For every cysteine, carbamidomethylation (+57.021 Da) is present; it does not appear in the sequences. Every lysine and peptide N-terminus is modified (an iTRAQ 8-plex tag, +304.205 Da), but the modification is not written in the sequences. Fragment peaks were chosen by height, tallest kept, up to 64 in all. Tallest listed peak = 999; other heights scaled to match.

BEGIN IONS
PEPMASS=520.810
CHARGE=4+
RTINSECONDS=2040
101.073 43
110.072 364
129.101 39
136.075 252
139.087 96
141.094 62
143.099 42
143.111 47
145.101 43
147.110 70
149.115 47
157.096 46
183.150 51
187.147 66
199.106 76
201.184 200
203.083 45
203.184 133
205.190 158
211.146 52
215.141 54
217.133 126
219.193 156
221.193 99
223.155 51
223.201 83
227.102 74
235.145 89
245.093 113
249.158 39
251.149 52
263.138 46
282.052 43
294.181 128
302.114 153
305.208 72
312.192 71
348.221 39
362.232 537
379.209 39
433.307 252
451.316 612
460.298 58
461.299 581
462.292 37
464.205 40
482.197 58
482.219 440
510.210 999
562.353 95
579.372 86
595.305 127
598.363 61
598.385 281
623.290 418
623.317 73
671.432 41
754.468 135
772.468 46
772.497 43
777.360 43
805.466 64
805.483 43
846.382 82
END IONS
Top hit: GVPLTIYVQPEQK (99%)
Elemental formula: C82[13C]14H158N22[15N]2O26 | Theoretical neutral mass: 2079.2189 Da | Share of listed intensity explained: 34% | Cleavages seen: 6 of 12 | From protein: Aminopeptidase (ENPEP, A0ABI7YXB6) | Protein positions: 299-311 | Organism: Felis catus
Peak identities:
136.075,imm Y
294.181,internal-PLT-H2O
305.208,cleaved tag
312.192,internal-PLT
362.232,b1+
433.307,a2+
451.316,y1+
461.299,b2+
562.353,y2-NH3+
579.372,y2+
671.432,b4+
754.468,b5-H2O+
805.466,y4+

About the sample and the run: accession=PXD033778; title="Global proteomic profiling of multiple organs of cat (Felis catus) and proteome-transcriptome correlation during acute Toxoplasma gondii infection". The sample material stems from Felis catus. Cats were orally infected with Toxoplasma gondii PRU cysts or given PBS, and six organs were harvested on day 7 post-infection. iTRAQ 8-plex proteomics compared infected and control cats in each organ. The sample: time: 7 days post-infection. Peptides were produced with trypsin as the protease. Source instrument: TripleTOF 5600.